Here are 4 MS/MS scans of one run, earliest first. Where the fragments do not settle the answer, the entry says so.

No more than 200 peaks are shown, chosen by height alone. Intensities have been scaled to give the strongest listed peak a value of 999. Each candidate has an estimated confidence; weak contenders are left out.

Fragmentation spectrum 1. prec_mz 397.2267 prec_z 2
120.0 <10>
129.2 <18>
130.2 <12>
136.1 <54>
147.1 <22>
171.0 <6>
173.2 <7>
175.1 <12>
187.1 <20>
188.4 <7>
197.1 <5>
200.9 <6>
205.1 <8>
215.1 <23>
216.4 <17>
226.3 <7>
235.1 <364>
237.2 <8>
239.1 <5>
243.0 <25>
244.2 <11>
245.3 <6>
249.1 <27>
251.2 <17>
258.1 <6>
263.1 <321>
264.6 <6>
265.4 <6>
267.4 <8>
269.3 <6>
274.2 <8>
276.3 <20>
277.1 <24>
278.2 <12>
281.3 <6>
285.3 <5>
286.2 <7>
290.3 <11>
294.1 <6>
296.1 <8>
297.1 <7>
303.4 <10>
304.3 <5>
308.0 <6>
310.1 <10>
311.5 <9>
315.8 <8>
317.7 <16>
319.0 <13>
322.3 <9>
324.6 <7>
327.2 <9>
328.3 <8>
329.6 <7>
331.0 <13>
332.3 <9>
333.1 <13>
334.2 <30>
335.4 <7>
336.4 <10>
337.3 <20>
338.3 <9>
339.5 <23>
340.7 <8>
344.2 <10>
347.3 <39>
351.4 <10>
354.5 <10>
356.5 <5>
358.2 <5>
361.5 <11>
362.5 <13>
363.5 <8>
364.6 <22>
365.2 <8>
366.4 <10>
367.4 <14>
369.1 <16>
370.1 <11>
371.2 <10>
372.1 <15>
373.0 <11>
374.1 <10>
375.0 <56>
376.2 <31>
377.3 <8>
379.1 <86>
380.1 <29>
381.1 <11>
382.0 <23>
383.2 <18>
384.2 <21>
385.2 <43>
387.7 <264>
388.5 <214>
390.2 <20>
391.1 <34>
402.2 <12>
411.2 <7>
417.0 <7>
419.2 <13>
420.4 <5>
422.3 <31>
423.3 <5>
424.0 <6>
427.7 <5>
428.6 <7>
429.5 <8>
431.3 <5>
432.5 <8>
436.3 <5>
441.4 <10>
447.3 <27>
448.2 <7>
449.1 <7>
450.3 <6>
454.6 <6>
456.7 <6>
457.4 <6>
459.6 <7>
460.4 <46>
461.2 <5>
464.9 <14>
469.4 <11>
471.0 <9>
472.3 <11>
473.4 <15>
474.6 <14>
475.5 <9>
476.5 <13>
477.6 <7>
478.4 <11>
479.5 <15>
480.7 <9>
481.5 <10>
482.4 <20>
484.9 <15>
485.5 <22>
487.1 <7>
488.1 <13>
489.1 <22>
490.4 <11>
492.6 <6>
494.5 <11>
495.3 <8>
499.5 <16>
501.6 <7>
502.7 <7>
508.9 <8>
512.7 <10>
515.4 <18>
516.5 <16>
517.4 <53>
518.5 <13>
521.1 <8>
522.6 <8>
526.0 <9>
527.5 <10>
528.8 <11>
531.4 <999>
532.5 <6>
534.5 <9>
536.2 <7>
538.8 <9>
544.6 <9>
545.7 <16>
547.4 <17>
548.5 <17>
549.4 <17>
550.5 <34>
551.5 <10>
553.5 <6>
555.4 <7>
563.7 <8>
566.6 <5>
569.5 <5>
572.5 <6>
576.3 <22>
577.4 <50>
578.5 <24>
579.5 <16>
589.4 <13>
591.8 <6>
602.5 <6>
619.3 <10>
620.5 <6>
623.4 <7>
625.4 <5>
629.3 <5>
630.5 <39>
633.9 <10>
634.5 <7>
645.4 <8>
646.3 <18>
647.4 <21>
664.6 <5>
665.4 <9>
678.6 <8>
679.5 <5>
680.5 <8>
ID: YVAIAEK 80%
What each peak is: 147.1: y(1), 235.1: a(2), 263.1: b(2), 334.2: b(3), 347.3: y(3), 447.3: b(4), 448.2: b(4) iso1, 460.4: y(4), 461.2: y(4) iso1, 531.4: y(5), 532.5: y(5) iso1, 630.5: y(6), 647.4: b(6)

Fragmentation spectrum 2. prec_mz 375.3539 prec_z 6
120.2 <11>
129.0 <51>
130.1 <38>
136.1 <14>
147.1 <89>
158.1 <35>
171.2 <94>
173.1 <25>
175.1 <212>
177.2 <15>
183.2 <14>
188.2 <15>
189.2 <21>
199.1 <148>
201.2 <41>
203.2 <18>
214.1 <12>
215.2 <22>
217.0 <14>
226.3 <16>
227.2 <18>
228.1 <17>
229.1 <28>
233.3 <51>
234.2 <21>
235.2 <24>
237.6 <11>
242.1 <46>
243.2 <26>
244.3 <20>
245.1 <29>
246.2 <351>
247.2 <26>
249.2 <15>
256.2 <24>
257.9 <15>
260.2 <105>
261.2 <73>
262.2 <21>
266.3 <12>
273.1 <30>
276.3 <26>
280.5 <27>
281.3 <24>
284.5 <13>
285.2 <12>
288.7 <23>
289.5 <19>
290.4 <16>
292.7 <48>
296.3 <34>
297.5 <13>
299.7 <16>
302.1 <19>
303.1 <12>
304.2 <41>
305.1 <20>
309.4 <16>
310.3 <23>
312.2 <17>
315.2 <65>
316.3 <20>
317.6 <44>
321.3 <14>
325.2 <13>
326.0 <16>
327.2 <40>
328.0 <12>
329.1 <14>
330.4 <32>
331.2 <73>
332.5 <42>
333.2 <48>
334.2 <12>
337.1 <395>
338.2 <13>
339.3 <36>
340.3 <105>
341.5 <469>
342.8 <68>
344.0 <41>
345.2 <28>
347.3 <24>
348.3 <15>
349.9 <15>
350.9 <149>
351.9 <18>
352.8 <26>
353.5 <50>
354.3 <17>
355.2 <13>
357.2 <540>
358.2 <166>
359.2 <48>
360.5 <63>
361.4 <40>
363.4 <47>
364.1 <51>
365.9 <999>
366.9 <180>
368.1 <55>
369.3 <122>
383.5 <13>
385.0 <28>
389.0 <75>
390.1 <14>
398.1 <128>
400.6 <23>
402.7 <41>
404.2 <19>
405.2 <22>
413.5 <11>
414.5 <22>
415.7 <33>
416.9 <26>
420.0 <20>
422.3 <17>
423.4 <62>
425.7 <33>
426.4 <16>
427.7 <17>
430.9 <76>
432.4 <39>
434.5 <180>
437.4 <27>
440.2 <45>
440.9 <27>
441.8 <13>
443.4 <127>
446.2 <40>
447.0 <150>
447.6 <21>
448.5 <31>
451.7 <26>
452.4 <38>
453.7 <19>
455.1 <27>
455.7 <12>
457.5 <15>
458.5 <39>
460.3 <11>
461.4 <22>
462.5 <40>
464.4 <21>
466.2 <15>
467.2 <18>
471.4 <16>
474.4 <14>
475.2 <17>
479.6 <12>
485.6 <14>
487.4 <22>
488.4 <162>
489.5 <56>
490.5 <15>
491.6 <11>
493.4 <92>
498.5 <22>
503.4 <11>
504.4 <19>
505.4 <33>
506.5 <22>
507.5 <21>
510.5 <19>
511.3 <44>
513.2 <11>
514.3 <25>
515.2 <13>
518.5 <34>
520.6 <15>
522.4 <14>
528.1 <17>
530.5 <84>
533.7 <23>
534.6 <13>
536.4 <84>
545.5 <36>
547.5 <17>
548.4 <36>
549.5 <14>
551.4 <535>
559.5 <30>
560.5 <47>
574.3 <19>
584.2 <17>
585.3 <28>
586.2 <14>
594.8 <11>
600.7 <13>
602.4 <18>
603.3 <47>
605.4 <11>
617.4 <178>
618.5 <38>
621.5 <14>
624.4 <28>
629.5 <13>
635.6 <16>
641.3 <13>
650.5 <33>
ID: unassigned

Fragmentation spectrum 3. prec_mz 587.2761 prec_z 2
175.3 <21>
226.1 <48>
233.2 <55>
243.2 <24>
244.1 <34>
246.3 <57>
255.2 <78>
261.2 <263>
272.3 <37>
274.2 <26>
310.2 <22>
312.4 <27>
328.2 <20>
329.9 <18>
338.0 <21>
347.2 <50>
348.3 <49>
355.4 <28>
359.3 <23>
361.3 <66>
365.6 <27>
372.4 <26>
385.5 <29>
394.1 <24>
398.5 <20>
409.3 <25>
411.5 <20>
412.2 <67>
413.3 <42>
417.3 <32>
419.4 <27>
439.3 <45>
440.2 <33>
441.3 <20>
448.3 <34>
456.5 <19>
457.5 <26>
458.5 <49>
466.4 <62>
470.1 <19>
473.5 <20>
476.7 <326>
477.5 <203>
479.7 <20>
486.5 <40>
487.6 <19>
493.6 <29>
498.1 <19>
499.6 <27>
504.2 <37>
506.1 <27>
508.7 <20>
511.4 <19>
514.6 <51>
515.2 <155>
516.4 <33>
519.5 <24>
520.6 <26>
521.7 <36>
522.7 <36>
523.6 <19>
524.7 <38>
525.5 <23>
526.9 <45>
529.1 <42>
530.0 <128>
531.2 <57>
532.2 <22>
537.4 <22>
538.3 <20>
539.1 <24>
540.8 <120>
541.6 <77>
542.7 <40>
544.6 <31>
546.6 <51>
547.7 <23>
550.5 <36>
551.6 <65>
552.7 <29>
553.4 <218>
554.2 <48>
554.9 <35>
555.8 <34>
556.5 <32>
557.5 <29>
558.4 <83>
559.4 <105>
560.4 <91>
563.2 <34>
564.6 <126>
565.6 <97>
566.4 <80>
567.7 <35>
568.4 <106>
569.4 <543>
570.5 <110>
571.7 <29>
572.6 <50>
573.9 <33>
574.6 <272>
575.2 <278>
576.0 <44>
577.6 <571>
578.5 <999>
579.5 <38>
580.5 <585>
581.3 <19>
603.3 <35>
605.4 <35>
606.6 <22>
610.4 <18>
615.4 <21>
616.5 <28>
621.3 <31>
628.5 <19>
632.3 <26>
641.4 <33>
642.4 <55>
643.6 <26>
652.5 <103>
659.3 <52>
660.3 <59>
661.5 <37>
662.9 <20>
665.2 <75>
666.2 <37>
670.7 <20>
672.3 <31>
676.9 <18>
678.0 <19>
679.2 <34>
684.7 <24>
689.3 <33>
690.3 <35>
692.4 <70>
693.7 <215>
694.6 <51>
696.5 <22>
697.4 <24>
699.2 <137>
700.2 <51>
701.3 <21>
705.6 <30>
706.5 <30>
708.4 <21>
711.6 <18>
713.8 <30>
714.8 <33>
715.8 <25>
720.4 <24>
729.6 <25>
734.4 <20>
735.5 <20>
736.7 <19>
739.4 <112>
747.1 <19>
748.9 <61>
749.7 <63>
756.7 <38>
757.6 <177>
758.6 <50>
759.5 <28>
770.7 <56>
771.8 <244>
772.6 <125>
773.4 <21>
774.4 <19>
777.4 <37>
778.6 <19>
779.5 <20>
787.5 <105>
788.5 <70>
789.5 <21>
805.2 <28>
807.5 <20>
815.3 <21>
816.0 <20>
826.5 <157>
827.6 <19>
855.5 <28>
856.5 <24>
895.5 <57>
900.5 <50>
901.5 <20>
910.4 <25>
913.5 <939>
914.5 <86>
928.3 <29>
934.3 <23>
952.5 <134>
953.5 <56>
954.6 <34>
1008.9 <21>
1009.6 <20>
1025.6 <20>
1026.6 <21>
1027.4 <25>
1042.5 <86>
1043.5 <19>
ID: MESSSVSGYVK 95%
Error: -0.6 ppm
Share of listed intensity explained: 25%
Bonds covered: 9 of 10
What each peak is: 233.2: a(2), 246.3: y(2), 261.2: b(2), 409.3: y(3), 466.4: y(4), 553.4: y(5), 554.2: y(5) iso1, 578.5: precursor-H2O(2+), 603.3: b(6)-H2O, 621.3: b(6), 652.5: y(6), 739.4: y(7), 826.5: y(8), 827.6: y(8) iso1, 895.5: y(9)-H2O, 913.5: y(9), 914.5: y(9) iso1, 1042.5: y(10), 1043.5: y(10) iso1

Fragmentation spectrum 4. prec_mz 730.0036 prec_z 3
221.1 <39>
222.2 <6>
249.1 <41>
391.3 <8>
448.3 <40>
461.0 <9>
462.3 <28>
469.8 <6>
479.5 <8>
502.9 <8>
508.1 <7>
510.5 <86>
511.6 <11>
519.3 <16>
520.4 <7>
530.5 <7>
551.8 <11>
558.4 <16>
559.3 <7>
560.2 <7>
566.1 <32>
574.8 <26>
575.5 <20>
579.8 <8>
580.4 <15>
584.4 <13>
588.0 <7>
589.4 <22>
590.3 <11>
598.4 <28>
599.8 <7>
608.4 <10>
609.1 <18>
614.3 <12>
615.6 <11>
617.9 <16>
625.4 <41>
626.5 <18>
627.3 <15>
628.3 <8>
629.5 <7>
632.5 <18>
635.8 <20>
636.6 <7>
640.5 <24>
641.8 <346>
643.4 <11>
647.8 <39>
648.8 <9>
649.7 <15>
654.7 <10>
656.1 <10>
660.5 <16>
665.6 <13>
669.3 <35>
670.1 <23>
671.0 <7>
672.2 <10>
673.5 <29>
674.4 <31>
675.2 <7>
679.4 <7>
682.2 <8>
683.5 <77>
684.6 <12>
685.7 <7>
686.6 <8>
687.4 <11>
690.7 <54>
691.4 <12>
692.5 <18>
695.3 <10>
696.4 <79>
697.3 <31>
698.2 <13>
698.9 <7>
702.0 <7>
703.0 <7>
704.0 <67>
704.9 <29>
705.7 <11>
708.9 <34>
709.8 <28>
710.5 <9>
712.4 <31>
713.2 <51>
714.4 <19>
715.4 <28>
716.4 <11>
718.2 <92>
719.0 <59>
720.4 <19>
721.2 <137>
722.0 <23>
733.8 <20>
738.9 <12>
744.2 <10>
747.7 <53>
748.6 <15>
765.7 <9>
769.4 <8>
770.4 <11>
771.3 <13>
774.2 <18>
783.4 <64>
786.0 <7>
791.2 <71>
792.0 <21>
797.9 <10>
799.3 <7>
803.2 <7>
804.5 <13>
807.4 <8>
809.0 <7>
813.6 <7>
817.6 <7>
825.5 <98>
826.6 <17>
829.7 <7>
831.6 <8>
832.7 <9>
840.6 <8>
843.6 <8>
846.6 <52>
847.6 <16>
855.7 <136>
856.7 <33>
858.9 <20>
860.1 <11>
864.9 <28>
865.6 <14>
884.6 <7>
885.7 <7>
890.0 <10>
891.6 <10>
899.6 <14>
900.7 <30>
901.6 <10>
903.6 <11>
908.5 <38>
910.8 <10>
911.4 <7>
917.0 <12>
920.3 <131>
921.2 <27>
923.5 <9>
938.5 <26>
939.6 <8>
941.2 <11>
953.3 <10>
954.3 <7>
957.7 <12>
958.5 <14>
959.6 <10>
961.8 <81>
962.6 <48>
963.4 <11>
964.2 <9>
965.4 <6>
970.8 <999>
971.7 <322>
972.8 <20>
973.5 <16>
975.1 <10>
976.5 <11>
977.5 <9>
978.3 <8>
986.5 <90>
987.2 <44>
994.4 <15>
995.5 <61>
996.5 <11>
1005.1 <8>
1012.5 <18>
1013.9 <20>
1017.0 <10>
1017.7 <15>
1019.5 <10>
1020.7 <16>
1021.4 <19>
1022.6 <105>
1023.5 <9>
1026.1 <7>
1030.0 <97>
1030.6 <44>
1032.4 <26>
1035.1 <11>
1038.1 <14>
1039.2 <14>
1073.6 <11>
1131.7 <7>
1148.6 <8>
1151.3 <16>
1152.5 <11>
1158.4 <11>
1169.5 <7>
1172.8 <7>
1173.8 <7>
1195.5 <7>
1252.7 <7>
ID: unknown

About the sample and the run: The sample derives from Magallana gigas. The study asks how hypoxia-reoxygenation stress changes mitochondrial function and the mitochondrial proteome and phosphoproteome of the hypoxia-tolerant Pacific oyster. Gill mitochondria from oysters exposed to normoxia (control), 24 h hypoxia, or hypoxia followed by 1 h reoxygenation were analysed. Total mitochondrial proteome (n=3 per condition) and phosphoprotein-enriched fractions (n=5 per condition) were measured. Digestion of the proteins employed trypsin. How were the ions fragmented? By CID. The fragment scans are low resolution (about ±0.5 m/z).